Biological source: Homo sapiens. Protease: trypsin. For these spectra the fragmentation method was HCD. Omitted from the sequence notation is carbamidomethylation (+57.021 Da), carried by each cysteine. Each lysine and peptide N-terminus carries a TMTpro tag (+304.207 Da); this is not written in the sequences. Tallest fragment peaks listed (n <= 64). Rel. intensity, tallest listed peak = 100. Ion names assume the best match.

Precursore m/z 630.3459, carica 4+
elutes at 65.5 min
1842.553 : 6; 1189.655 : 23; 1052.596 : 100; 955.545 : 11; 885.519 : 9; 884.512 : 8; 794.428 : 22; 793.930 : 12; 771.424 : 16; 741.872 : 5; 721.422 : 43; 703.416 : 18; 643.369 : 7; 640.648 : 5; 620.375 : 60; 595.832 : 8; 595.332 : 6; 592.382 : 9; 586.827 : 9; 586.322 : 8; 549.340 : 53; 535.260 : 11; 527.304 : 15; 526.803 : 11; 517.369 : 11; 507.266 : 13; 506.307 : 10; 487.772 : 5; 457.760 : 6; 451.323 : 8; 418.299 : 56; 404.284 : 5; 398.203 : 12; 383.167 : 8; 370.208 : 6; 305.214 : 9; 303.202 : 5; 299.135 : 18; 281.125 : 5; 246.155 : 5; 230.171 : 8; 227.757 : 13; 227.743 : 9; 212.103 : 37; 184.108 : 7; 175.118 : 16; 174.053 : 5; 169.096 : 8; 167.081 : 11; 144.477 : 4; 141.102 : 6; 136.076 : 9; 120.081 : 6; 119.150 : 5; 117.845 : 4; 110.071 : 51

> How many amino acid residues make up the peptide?
The peptide is 21 residues long.

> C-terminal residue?
Residue: arginine (R).

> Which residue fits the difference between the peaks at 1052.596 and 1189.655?
A gap of 137.059 fits histidine (H), residue mass 137.059.

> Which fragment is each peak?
{"y1 +R": 175.12, "y2 +A": 246.16, "y4 +FI": 506.31, "y5 +H": 643.37, "y7 +GA": 771.42, "y8 +L": 884.51, "y9 +A": 955.55, "y10 +P": 1052.60, "y10^2": 526.80, "y11 +H": 1189.66, "y11^2": 595.33, "y15^2": 793.93, "b1 +L": 418.30, "b2 +M": 549.34, "b3 +A": 620.38, "b4 +T": 721.42, "b4-H2O": 703.42, "a3": 592.38, "int. PA-CO": 141.10, "int. PA": 169.10, "int. PN-CO": 184.11, "int. PN": 212.10, "int. NPS-H2O": 281.13, "int. NPS": 299.14, "int. PSNV": 398.20, "int. PSNVH": 535.26, "Imm-H": 110.07, "Imm-F": 120.08, "tag ion": 305.21, "y15^2 iso1": 794.43}

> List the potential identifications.
* LMATPNPSNVHPALGAHFIAR (high, 99%)

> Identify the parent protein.
RNA-binding protein with multiple splicing 2 (RBPMS2, Q6ZRY4), residues 117 to 137.

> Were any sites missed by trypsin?
None present.

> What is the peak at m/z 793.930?
m/z 793.930 represents y15^2, namely the last 15 residues (PSNVHPALGAHFIAR), charge 2+.

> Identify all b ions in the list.
b1, b2, b3 and b4.